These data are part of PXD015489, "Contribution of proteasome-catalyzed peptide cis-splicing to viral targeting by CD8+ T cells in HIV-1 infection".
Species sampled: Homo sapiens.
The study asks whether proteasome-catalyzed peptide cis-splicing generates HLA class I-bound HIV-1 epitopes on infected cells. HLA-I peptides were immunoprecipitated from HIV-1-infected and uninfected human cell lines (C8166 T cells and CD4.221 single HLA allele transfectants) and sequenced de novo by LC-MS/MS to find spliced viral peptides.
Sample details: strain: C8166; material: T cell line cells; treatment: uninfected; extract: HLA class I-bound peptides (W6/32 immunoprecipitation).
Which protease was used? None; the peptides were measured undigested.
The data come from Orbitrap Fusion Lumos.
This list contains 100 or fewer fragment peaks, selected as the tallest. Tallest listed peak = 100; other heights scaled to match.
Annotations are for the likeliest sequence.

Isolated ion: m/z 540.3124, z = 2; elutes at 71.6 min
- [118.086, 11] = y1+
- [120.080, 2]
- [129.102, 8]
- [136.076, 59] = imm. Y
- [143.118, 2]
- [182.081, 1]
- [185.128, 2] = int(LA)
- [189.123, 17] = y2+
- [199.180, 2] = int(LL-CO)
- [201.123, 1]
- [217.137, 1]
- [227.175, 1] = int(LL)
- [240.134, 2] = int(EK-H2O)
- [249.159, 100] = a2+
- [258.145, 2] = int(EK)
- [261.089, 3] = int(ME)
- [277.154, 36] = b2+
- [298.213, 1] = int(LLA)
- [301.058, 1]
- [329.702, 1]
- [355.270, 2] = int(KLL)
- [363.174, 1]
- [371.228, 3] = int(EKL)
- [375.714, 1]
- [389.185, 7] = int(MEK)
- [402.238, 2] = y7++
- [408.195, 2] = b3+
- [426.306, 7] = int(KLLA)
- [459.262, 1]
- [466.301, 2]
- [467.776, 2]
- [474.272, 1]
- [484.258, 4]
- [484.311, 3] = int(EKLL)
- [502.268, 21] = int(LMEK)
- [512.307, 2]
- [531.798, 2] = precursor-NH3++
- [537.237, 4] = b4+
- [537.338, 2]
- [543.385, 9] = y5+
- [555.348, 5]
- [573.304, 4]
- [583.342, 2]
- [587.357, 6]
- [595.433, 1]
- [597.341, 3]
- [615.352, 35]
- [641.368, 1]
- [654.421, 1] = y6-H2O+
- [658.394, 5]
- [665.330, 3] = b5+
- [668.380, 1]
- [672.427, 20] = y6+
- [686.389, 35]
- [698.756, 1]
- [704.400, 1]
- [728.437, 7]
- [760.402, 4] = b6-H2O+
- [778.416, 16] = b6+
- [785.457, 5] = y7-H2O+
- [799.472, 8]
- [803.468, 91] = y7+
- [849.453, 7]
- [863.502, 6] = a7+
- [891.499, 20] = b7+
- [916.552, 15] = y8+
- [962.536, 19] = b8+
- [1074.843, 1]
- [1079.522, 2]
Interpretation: YLMEKLLAV [firm, 99%]
Elemental formula: C51H86N10O13S; Calculated mass: 1078.6097 Da; Precursor mass error: +0.5 ppm; Share of listed intensity explained: 76%; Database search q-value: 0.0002